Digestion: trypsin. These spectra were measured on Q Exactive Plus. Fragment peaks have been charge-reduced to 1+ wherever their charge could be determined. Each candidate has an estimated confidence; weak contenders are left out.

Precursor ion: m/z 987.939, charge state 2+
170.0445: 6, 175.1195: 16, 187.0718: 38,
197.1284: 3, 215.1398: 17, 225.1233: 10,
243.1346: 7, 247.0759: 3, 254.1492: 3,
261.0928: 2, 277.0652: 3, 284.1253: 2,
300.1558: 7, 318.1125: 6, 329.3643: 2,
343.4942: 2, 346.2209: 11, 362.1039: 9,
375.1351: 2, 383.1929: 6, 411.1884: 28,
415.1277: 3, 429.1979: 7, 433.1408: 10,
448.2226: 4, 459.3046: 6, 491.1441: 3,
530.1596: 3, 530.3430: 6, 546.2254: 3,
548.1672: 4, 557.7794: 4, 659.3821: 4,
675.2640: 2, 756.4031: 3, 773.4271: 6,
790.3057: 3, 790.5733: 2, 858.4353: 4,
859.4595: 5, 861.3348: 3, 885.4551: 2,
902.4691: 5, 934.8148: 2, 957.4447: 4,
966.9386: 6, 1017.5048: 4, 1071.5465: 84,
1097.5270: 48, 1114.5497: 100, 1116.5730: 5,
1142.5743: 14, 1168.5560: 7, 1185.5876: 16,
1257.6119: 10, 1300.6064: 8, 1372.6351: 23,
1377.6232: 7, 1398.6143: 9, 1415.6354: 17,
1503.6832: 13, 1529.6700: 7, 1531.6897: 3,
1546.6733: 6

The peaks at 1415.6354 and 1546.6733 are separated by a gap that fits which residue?
That is a gap of 131.0379, so it matches methionine (M) (residue mass 131.0405).

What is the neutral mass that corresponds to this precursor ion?
That works out to 1973.863 Da: (m/z − 1.00728) × 2.

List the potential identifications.
ELGEMDDAPDENEALK(+43.01)R, 0.90

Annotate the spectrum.
ion	m/z
y1	175.1195
internal GE	187.0718
a2	215.1398
b2-18	225.1233
b2	243.1346
internal MD	247.0759
internal EM	261.0928
internal DAP	284.1253
b3	300.1558
internal GEM	318.1125
y2	346.2209
internal MDD	362.1039
b4-18	411.1884
b4	429.1979
internal GEMD	433.1408
y3	459.3046
internal EMDD	491.1441
y4	530.3430
y9(2+)	557.7794
y5	659.3821
b6	675.2640
y6-17	756.4031
y6	773.4271
b8	861.3348
y7-17	885.4551
y7	902.4691
y8	1017.5048
y9-17	1097.5270
y9	1114.5497
y10-17	1168.5560
y10	1185.5876
y11	1300.6064
y12-17	1398.6143
y12	1415.6354
y13-17	1529.6700
y13	1546.6733